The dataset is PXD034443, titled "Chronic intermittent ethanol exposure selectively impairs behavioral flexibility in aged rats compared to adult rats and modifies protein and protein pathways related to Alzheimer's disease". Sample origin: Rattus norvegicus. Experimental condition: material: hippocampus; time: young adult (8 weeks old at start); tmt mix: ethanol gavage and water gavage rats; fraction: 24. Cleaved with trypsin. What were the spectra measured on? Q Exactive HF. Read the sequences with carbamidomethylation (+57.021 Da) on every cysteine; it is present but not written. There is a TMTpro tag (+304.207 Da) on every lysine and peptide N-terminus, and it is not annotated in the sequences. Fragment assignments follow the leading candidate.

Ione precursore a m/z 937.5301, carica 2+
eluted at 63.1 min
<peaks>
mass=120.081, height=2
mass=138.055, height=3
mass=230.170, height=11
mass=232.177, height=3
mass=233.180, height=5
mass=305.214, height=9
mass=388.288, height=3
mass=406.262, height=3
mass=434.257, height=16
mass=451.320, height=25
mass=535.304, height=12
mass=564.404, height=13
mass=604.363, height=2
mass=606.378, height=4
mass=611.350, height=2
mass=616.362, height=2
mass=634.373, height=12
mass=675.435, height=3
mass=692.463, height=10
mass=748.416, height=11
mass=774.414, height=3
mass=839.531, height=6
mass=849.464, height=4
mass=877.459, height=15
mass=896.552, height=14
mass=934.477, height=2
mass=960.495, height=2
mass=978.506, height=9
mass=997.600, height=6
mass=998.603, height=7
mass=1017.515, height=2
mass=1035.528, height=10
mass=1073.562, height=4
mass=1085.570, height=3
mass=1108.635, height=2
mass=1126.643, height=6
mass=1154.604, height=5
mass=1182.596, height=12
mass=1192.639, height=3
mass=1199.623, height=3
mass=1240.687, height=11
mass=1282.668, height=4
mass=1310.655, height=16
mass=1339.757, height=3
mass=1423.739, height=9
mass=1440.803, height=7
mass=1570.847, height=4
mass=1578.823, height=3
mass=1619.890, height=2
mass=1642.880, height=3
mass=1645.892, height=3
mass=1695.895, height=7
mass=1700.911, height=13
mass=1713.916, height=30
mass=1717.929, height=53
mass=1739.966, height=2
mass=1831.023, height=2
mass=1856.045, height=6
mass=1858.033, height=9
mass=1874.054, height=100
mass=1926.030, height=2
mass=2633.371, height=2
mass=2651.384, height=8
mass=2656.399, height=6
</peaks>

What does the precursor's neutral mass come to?
By the relation M = (m/z − 1.00728) × 2, M is 1873.046 Da.

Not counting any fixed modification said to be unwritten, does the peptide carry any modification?
No, there is none to report.

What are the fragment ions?
  451.320 y1 +K
  564.404 y2 +L
  692.463 y3 +Q
  839.531 y4 +F
  896.552 y5 +G
  997.600 y6 +T
  1126.643 y7 +E
  1240.687 y8 +N
  1339.757 y9 +V
  1440.803 y10 +T
  434.257 b1 +E
  535.304 b2 +T
  634.373 b3 +V
  748.416 b4 +N
  877.459 b5 +E
  978.506 b6 +T
  1035.528 b7 +G
  1182.596 b8 +F
  1310.655 b9 +Q
  1423.739 b10 +L
  675.435 y3-NH3
  1108.635 y7-H2O
  616.362 b3-H2O
  960.495 b6-H2O
  1017.515 b7-H2O
  406.262 a1
  606.378 a3
  849.464 a5
  1154.604 a8
  1282.668 a9
  1874.054 parent
  120.081 imm. F
  305.214 whole tag

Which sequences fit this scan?
* ETVNETGFQLK (confidence 99%)

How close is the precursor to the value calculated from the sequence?
Expected m/z 937.5294; deviation +0.8 ppm.

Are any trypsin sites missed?
Missed sites: 0.